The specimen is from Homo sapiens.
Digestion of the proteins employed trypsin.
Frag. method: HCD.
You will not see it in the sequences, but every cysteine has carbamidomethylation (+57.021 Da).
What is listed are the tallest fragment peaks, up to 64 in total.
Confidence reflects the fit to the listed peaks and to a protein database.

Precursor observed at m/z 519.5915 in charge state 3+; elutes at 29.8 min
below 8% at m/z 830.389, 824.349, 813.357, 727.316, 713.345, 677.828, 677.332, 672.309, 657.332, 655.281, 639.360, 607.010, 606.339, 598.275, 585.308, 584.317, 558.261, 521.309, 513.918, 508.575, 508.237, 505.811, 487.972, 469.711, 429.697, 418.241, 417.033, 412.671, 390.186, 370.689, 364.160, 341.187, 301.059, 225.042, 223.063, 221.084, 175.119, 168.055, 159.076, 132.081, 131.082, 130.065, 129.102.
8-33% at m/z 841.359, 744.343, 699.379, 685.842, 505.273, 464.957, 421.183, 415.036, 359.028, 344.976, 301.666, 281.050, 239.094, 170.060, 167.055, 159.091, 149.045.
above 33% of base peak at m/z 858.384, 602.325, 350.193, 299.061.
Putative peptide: WGGRSAENPPSGSVR (firm, 99%)
Modifications: none
Elemental formula: C65H101N23O22
Calculated monoisotopic mass: 1555.7492 Da
Peak labels: 131.082 [int(SA-28)], 159.076 [int(SA)], 159.091 [W immonium], 175.119 [y1], 301.666 [y6^2+], 341.187 [y7-18^2+], 350.193 [y7^2+], 364.160 [b7-17^2+], 418.241 [y4], 421.183 [b8-17^2+], 429.697 [b8^2+], 469.711 [b9-17^2+], 505.273 [y5], 513.918 [precursor-17^3+], 584.317 [y6-18], 598.275 [b6-17], 602.325 [y6], 657.332 [y13^2+], 677.332 [y14-17^2+], 677.828 [y14-17^2+ isotope], 685.842 [y14^2+], 699.379 [y7], 727.316 [b7-17], 744.343 [b7], 830.389 [a8], 841.359 [b8-17], 858.384 [b8]